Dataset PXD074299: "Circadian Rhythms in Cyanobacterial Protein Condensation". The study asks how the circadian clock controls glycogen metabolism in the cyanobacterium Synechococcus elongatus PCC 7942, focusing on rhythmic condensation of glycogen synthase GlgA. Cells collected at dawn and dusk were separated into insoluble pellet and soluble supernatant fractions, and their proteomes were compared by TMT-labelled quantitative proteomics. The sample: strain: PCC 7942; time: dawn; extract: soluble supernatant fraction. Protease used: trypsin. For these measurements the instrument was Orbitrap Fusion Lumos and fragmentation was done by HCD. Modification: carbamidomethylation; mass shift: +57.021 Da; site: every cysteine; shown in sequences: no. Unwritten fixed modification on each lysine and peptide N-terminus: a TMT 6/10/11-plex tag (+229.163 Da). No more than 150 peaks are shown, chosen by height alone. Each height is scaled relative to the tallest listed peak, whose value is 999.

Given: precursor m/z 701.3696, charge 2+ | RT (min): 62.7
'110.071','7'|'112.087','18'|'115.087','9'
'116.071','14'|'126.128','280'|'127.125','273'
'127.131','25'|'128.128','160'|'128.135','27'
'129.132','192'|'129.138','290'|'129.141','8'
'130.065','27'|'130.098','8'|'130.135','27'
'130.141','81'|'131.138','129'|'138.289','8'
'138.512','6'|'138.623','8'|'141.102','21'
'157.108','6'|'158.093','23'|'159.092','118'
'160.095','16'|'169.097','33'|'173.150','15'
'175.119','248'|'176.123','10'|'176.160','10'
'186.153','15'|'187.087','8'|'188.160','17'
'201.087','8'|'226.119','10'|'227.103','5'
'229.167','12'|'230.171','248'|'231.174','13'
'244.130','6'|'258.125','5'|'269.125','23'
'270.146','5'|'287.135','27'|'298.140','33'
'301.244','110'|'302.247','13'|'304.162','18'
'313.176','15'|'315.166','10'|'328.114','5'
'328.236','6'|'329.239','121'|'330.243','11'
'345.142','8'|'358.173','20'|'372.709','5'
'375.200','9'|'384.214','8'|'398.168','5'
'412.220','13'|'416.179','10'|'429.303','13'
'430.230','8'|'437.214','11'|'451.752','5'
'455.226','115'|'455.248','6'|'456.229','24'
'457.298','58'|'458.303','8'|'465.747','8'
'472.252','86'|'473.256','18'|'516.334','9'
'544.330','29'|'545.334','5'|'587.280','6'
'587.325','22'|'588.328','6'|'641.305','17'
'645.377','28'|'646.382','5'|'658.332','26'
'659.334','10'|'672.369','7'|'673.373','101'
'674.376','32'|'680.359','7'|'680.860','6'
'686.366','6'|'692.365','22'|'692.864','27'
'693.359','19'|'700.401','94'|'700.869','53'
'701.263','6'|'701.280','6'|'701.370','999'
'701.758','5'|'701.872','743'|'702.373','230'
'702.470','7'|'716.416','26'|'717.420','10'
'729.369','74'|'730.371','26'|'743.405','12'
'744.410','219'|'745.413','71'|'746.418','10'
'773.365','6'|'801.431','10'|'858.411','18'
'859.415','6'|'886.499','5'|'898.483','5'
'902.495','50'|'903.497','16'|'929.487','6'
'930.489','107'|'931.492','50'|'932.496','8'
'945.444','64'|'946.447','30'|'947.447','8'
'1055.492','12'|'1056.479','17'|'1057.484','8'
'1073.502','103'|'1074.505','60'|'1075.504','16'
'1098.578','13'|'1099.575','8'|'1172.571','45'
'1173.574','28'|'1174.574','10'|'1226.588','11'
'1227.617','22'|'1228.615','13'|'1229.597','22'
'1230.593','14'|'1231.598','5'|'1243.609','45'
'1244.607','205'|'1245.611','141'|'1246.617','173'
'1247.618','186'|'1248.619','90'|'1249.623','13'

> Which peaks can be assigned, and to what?
Imm-R-NH3 (112.087), reporter (126.128), reporter (127.125), reporter (127.131), reporter (128.128), reporter (128.135), reporter (129.132), reporter (129.138), reporter (129.141), reporter (130.135), reporter (130.141), reporter (131.138), int(PA-CO) (141.102), y1-H2O (157.108), y1-NH3 (158.093), Imm-W (159.092), Imm-W isotope (160.095), int(PA) (169.097), y1 (175.119), y1 isotope (176.123), int(EA) (201.087), intact tag (230.171), intact tag isotope (231.174), int(AW) (258.125), y2-NH3 (287.135), int(PAE) (298.140), a1 (301.244), a1 isotope (302.247), y2 (304.162), b1 (329.239), b1 isotope (330.243), int(QSE) (345.142), y3-NH3 (358.173), y3 (375.200), int(QSEA) (416.179), a2 (429.303), y4-NH3 (455.226), y4-NH3 isotope (456.229), b2 (457.298), b2 isotope (458.303), y4 (472.252), y4 isotope (473.256), a3 (516.334), b3 (544.330), b3 isotope (545.334), y5-NH3 (641.305), a4 (645.377), a4 isotope (646.382), y5 (658.332), y5 isotope (659.334), b4 (673.373), b4 isotope (674.376), p-H2O^2+ (692.365), p-NH3^2+ (692.864), p-NH3^2+ isotope (693.359), p^2+ (701.370), p^2+ isotope (701.872), p^2+ 2nd isotope (702.373), a5 (716.416), a5 isotope (717.420), y6 (729.369), y6 isotope (730.371), b5 (744.410), b5 isotope (745.413), b5 2nd isotope (746.418), y7 (858.411), y7 isotope (859.415), a6 (902.495), a6 isotope (903.497), b6 (930.489), b6 isotope (931.492), b6 2nd isotope (932.496), y8 (945.444), y8 isotope (946.447), y8 2nd isotope (947.447), y9-H2O (1055.492), y9-NH3 (1056.479), y9-NH3 isotope (1057.484), y9 (1073.502), y9 isotope (1074.505), y9 2nd isotope (1075.504), b8 (1098.578), b8 isotope (1099.575), b9 (1227.617), b9 isotope (1228.615)

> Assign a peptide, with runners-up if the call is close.
VQSEAWPAER (confidence 0.99)

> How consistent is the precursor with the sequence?
The calculated m/z equals 701.3698; accordingly, the error equals -0.3 ppm.

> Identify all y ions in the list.
y1, y2, y3, y4, y5, y6, y7, y8 and y9.

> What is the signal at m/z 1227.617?
You are looking at b9 at m/z 1227.617, which corresponds to the first 9 residues (VQSEAWPAE), charge 1+.